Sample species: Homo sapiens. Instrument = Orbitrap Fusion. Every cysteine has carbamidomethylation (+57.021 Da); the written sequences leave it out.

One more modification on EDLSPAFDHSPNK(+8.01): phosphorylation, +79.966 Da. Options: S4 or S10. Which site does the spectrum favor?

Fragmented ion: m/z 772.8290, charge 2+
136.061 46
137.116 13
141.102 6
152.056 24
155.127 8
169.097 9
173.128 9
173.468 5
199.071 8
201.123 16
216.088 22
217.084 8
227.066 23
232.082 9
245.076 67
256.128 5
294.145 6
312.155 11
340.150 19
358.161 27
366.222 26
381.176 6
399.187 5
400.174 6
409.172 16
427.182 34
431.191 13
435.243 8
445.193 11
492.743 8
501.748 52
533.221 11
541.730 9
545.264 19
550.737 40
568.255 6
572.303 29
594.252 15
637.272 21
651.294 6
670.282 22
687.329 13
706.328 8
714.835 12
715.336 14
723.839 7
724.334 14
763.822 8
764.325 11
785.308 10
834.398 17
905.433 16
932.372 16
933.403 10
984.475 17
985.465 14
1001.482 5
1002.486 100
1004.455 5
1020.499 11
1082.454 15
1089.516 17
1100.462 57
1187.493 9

The fragment evidence, y9(2+) at 550.737, y5 at 670.282 and y9 at 1100.462, agrees with S10 but not with S4. Assigned site S10: EDLSPAFDHS(+79.97)PNK(+8.01).

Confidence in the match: 0.99
Labelled peaks:
m/z 137.116: y1-H2O
m/z 141.102: internal-PA-CO
m/z 155.127: y1
m/z 169.097: internal-PA
m/z 173.128: internal-LS-CO
m/z 201.123: internal-LS
m/z 217.084: a2
m/z 227.066: b2-H2O
m/z 245.076: b2
m/z 256.128: internal-SPA
m/z 340.150: b3-H2O
m/z 358.161: b3
m/z 366.222: y3
m/z 427.182: b4-H2O
m/z 431.191: internal-PAFD
m/z 435.243: y4-H3PO4
m/z 445.193: b4
m/z 501.748: y9-H3PO4(2+)
m/z 533.221: y4
m/z 541.730: y9-H2O(2+)
m/z 545.264: y10-H3PO4(2+)
m/z 550.737: y9(2+)
m/z 568.255: internal-PAFDH
m/z 572.303: y5-H3PO4
m/z 594.252: y10(2+)
m/z 670.282: y5
m/z 687.329: y6-H3PO4
m/z 723.839: precursor-H3PO4(2+)
m/z 763.822: precursor-H2O(2+)
m/z 764.325: precursor-H2O(2+) M+1
m/z 785.308: y6
m/z 834.398: y7-H3PO4
m/z 905.433: y8-H3PO4
m/z 932.372: y7
m/z 1002.486: y9-H3PO4
m/z 1082.454: y9-H2O
m/z 1089.516: y10-H3PO4
m/z 1100.462: y9
m/z 1187.493: y10